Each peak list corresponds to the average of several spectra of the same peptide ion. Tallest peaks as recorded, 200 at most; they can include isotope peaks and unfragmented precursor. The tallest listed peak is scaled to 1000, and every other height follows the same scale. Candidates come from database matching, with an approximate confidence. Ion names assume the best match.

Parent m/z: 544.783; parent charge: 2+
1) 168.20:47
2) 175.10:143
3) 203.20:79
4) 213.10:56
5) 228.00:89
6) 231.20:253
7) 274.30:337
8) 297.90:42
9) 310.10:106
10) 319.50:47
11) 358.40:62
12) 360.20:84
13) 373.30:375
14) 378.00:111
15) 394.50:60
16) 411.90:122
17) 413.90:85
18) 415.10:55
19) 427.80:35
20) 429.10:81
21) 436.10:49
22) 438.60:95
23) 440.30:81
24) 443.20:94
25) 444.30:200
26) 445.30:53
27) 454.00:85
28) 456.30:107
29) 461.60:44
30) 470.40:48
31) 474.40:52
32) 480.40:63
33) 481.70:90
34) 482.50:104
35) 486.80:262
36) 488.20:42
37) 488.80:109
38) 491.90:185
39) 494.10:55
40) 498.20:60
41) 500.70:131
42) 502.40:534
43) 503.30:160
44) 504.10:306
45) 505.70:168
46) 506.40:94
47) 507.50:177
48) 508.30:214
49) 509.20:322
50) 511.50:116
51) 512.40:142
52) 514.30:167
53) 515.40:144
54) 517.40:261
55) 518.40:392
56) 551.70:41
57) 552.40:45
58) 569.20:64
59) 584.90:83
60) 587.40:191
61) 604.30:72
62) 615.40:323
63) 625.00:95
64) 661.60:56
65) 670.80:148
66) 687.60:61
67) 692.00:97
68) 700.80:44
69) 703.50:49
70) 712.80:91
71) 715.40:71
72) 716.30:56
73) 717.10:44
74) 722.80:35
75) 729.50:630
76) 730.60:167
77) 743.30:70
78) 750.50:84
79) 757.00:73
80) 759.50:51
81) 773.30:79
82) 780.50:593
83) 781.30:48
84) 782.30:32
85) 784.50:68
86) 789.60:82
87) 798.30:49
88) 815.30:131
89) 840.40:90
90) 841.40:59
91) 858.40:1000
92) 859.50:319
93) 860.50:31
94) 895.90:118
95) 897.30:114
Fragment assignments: 175.10 is y1 | 274.30 is y2 | 373.30 is y3 | 502.40 is y4 | 615.40 is y5 | 729.50 is y6 | 858.40 is y7 | 231.20 is b2 | 360.20 is b3 | 474.40 is b4 | 587.40 is b5 | 213.10 is b2-18 | 456.30 is b4-18 | 203.20 is a2 | 503.30 is y4 iso1 | 730.60 is y6 iso1 | 859.50 is y7 iso1
Match: TEENLEVVR, probability 99%
Theoretical neutral mass: 1087.5510 Da
Cleavages seen: 7 of 8
Protein's organism: Schizosaccharomyces pombe
Residues whose order the peaks leave open: T1-E2

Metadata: Origin (species): Schizosaccharomyces pombe. Fragmentation by CID. Expect fragment mass errors of up to 0.5 m/z.